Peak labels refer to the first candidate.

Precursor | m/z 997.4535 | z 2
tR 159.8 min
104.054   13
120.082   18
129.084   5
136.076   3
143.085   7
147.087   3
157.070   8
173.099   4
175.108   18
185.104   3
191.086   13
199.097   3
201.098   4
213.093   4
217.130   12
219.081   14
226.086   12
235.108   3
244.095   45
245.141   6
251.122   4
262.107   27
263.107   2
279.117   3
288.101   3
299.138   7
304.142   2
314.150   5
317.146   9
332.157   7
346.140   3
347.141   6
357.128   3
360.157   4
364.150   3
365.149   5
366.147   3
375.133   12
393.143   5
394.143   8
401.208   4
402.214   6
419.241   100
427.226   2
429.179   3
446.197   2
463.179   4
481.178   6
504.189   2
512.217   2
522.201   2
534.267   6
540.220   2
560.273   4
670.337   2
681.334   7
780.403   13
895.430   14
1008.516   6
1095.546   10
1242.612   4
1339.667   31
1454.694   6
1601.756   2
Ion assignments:
419.241  y(3)
534.267  y(4)
681.334  y(5)
780.403  y(6)
895.430  y(7)
1008.516  y(8)
1095.546  y(9)
1242.612  y(10)
1339.667  y(11)
670.337  y(11)++
1454.694  y(12)
1601.756  y(13)
262.107  b(3)
393.143  b(4)
402.214  y(3)-NH3
244.095  b(3)-H2O
375.133  b(4)-H2O
522.201  b(5)-H2O
365.149  a(4)
191.086  int. SM-CO
219.081  int. SM
235.108  int. FS
251.122  int. MF-CO
279.117  int. MF
360.157  int. FDP
366.147  int. SMF
394.143  int. MFD
481.178  int. SMFD
560.273  int. PFSID
104.054  imm M
120.082  imm F
Sequences that fit:
1) SSSMFDPFSIDVFDPFR (99%)
Mods: none | Theoretical neutral mass: 1992.8928 Da | Bonds covered: 12 of 16 | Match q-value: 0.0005 | Measured neutral mass: 1992.892 Da | Stretches of unproven order: P15-R17

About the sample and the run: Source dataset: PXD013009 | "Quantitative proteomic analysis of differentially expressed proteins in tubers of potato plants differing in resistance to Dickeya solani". Species: Solanum tuberosum. Sample details: material: tuber tissue. Digestion: trypsin. Spectra from Q Exactive.